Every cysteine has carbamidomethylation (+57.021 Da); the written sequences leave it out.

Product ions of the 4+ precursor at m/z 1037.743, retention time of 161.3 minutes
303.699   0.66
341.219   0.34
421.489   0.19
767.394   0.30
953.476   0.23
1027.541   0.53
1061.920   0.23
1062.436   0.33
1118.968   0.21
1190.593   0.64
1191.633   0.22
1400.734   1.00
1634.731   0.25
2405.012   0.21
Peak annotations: 1400.734 [y12], 1190.593 [y10], 1027.541 [y9], 767.394 [y7], 1634.731 [b29++], 1061.920 [b18++]
Best hit: YDKHDTIGQDCVAMCVNDIIAAGAEPLYFLDYIATGK
How sure: 60%
Observed mass: 4146.943 Da

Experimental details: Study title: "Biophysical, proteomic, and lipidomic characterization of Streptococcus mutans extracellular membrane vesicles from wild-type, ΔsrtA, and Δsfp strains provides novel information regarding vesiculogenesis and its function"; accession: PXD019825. Sample origin: Streptococcus mutans serotype C. Recorded for this sample: material: cytoplasmic membrane; medium: Terleckyj defined medium; genotype: sfp deletion. Protein cleavage by trypsin. Run on Q Exactive HF.